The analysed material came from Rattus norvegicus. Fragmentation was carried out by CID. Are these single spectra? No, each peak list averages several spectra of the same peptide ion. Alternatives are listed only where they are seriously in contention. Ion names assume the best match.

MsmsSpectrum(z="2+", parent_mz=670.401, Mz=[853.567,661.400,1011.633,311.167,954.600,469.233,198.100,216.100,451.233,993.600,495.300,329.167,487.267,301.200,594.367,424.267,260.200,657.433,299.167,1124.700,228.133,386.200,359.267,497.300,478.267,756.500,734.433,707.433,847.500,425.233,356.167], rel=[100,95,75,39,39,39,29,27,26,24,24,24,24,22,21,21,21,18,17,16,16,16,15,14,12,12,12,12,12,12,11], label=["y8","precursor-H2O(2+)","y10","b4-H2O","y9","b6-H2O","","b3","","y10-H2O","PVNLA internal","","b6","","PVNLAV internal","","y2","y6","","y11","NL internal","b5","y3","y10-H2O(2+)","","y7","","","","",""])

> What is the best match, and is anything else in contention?
GSALGTPVNLAVLK - 0.99